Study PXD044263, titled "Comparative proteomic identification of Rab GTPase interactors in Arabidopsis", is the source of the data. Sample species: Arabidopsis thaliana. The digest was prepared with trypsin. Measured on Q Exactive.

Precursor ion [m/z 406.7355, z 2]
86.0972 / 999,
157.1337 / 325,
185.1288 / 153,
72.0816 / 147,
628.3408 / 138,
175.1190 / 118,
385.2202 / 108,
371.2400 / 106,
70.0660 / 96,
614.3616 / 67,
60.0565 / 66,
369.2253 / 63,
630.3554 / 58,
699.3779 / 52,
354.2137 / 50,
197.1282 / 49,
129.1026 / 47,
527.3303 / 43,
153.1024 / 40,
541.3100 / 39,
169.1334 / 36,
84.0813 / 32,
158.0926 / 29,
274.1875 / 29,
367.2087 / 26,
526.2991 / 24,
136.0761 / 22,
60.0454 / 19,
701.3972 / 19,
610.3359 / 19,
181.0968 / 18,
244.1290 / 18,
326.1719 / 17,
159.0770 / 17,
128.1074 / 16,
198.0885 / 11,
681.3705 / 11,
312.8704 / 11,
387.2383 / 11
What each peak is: 175.1190 [y1 +R] | 628.3408 [y5] | 699.3779 [y6 +A] | 185.1288 [b2 +LA] | 158.0926 [y1-NH3] | 610.3359 [y5-H2O] | 681.3705 [y6-H2O] | 157.1337 [a2] | 326.1719 [int(DPI)] | 70.0660 [Imm-P] | 86.0972 [Imm-L/I]
Proposed peptide: LADPIQR (confidence 40%) / none of these (confidence 60%)